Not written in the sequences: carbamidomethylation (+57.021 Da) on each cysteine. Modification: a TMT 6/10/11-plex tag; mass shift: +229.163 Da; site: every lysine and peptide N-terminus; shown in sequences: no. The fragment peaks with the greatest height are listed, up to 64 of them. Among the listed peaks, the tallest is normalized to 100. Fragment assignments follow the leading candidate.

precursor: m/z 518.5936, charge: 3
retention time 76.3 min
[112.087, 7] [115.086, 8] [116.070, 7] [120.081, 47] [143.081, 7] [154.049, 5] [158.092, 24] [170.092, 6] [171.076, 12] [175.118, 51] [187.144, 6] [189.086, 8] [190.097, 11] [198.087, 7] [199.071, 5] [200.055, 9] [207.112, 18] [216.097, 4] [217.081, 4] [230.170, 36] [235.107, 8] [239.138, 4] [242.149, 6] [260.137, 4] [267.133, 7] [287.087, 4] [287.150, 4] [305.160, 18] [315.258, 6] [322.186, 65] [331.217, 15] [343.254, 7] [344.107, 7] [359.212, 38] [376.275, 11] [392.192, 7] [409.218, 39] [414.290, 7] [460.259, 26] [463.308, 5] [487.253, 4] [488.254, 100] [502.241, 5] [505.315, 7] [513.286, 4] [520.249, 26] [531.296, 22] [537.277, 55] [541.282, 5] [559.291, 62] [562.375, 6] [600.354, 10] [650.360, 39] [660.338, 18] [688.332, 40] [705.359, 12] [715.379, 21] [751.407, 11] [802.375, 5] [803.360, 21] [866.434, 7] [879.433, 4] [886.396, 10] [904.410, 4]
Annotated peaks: [(175.118, "y1+"), (322.186, "y2+"), (409.218, "y3+"), (537.277, "y4+"), (650.360, "y5+"), (751.407, "y6+"), (866.434, "y7+"), (359.212, "b1+"), (488.254, "b2+"), (559.291, "b3+"), (688.332, "b4+"), (803.360, "b5+"), (904.410, "b6+"), (158.092, "y1-NH3+"), (305.160, "y2-NH3+"), (392.192, "y3-NH3+"), (520.249, "y4-NH3+"), (260.137, "y4-H2O++"), (541.282, "b3-H2O+"), (886.396, "b6-H2O+"), (331.217, "a1+"), (460.259, "a2+"), (531.296, "a3+"), (660.338, "a4+"), (189.086, "int(N(deam)T-CO)"), (198.087, "int(QS-H2O)"), (199.071, "int(N(deam)T-H2O)"), (207.112, "int(SF-CO)"), (216.097, "int(QS)"), (217.081, "int(N(deam)T)"), (235.107, "int(SF)"), (242.149, "int(LQ)"), (112.087, "R-NH3 immonium"), (120.081, "F immonium"), (230.170, "whole tag")]
Best match: EEAEN(deam)TLQSFR (very high, 99%)
Share of listed intensity explained: 80%; Bonds covered: 10 of 10; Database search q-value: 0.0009; From protein: Vimentin (VIM, P08670); Position in protein: 197-207; Stretches of unproven order: none

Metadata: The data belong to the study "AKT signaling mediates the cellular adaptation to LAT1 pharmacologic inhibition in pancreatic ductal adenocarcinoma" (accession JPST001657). The sample was obtained from Homo sapiens. Sample details: strain: MIA PaCa-2; material: cells. Digestion enzyme: trypsin. Analysis was carried out on Q Exactive.